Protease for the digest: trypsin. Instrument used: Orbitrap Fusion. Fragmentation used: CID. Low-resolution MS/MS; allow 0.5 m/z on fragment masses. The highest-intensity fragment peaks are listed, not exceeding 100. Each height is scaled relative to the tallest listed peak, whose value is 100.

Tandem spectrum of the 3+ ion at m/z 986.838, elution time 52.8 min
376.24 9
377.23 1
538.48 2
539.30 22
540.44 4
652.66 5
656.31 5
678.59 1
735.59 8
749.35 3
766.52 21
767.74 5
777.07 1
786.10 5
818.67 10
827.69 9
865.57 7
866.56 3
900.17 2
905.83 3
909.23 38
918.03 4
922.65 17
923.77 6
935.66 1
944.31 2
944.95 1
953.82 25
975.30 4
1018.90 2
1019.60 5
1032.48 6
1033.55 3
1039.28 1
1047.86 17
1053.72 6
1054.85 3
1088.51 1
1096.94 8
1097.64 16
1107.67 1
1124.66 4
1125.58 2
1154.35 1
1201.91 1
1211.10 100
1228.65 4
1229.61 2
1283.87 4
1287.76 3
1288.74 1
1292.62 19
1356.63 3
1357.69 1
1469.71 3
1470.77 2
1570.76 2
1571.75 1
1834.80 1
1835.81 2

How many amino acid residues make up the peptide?
Peptide length = 22 residues.

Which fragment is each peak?
909.23	b14-H2O 2+
953.82	b15 2+
539.30	y2
766.52	y4
1047.86	b17 2+
922.65	y6
827.69	b13-H2O 2+
376.24	y1
1096.94	b18 2+
735.59	b11 2+
865.57	y5
1053.72	y7
923.77	y6 iso1
1032.48	b7
786.10	b12 2+
652.66	y3
656.31	b4
1228.65	b9
1124.66	y8
918.03	b14 2+
540.44	y2 iso1
749.35	y4-NH3
1469.71	b11
1356.63	b10
1054.85	y7 iso1
1287.76	y9
866.56	y5 iso1
1033.55	b7 iso1
1018.90	b16 2+
1125.58	y8 iso1
1229.61	b9 iso1
1470.77	b11 iso1
1570.76	b12
1357.69	b10 iso1
1571.75	b12 iso1
377.23	y1 iso1
1288.74	y9 iso1

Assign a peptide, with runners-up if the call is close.
(+229.16)-DPDVC(+57.02)TDPVQLTTYAMGVNIYK(+229.16)
Confidence: 0.99

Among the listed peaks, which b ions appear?
b4, b7, b9, b10, b11, b12, b14, b15, b16, b17 and b18.

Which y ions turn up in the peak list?
y1, y2, y3, y4, y5, y6, y7, y8 and y9.